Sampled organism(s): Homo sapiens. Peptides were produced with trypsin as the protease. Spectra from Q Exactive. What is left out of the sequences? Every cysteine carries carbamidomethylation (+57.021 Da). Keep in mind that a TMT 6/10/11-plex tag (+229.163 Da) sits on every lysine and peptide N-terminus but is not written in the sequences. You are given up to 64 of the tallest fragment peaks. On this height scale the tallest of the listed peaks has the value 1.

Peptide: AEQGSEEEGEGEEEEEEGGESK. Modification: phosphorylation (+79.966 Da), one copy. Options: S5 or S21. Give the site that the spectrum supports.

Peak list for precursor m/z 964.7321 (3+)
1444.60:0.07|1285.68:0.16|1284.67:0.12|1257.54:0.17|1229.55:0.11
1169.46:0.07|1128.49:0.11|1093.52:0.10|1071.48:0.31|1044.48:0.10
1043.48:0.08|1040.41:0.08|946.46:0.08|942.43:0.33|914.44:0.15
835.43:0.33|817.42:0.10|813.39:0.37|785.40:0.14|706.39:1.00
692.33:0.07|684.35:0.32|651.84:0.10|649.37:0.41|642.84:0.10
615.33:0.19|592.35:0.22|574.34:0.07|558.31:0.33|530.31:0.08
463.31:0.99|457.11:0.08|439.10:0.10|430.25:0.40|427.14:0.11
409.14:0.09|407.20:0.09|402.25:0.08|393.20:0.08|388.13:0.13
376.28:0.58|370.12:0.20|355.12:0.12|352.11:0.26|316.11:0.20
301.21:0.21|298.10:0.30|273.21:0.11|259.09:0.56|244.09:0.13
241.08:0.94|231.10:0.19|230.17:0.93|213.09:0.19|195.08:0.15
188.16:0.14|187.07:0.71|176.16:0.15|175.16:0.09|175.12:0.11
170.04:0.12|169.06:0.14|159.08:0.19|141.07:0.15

Modification site S5, peptide AEQGS(+79.97)EEEGEGEEEEEEGGESK. Compatible with y2 at 463.31, y4 at 649.37 and y5 at 706.39: S5. Not compatible: S21.

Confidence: 99%
Peaks accounted for: 706.39 [y5], 463.31 [y2], 241.08 [internal EE-H2O], 230.17 [cleaved tag], 187.07 [internal EG], 376.28 [y1], 259.09 [internal EE], 649.37 [y4], 430.25 [b2], 813.39 [b6-H3PO4], 942.43 [b7-H3PO4], 558.31 [b3], 835.43 [y6], 684.35 [b5-H3PO4], 1071.48 [b8-H3PO4], 298.10 [internal EEG-H2O], 592.35 [y3], 301.21 [b1], 370.12 [internal EEE-H2O], 316.11 [internal EEG], 159.08 [internal EG-CO], 615.33 [b4], 231.10 [internal EE-CO], 1257.54 [b10-H3PO4], 169.06 [internal EG-H2O], 244.09 [internal GEG], 388.13 [internal EEE], 273.21 [a1], 1128.49 [b9-H3PO4], 817.42 [y6-H2O], 1093.52 [y8], 530.31 [a3], 1040.41 [b7], 946.46 [y7-H2O], 402.25 [a2], 1169.46 [b8], 574.34 [y3-H2O]